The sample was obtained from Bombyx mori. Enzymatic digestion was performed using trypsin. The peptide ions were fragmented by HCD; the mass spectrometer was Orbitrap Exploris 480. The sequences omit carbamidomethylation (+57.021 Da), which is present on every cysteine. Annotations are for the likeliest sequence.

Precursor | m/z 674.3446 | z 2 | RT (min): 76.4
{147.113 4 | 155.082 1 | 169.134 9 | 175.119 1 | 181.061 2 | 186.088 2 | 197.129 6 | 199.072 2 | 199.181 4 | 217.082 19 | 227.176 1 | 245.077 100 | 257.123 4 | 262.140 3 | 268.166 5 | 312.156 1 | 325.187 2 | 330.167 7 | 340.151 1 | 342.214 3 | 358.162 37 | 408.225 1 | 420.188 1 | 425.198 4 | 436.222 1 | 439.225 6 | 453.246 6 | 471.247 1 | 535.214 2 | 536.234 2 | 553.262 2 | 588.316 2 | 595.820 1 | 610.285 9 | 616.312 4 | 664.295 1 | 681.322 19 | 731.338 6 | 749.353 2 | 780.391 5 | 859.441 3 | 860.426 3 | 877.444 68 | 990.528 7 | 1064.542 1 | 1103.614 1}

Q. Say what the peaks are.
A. 147.113 = y(1)+ | 262.140 = y(2)+ | 553.262 = y(4)+ | 610.285 = y(5)+ | 681.322 = y(6)+ | 780.391 = y(7)+ | 877.444 = y(8)+ | 439.225 = y(8)++ | 990.528 = y(9)+ | 1103.614 = y(10)+ | 245.077 = b(2)+ | 358.162 = b(3)+ | 471.247 = b(4)+ | 536.234 = y(4)-NH3+ | 664.295 = y(6)-NH3+ | 340.151 = b(3)-H2O+ | 217.082 = a(2)+ | 330.167 = a(3)+ | 169.134 = int PV-CO | 186.088 = int GQ | 197.129 = int PV | 199.181 = int II-CO | 227.176 = int II | 257.123 = int AGQ | 268.166 = int PVA | 325.187 = int PVAG | 420.188 = int AGQY | 453.246 = int PVAGQ | 616.312 = int PVAGQY

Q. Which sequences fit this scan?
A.
* DEIIPVAGQYDK | 0.99

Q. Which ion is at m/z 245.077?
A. Assignment for m/z 245.077: b(2)+, i.e. the first 2 residues (DE), charge 1+.

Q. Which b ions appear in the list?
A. b2, b3 and b4.